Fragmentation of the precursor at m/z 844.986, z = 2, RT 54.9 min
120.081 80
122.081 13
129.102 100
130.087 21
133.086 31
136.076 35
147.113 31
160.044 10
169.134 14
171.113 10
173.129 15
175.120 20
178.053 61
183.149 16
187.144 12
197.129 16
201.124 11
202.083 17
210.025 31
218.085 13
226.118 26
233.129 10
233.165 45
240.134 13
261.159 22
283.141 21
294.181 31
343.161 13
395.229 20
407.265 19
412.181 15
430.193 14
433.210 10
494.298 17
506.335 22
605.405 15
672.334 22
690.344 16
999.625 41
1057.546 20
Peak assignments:
147.113 y(1) +K
294.181 y(2) +F
395.229 y(3) +T
494.298 y(4) +V
999.625 y(9)
261.159 b(2) +FL
433.210 b(4) +GD
690.344 b(6) +KE
129.102 y(1)-H2O
130.087 y(1)-NH3
672.334 b(6)-H2O
233.165 a(2)
407.265 internal PPVL
430.193 internal GDKE
506.335 internal PPVLV
605.405 internal PPVLVV
120.081 imm(F)
Putative peptide: FLGDKEPPVLVVTFK, probability 0.99
Modifications: none
Molecular formula: C82H129N17O21
Monoisotopic mass: 1687.9549 Da
Intensity explained: 54%
Bonds covered: 7 of 14
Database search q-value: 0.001
Protein's organism: Xenopus laevis
Measured neutral mass: 1687.957 Da
Stretches of unproven order: F1-L2, G3-D4, K5-E6, P7-V11

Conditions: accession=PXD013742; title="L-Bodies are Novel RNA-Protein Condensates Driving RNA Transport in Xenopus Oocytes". The material is from Xenopus laevis. Sample conditions: material: oocyte lysate, cross-linked, size-exclusion void-volume fractions; time: stage II oocyte. Peptides were generated by digestion with trypsin. Instrument of acquisition: Q Exactive.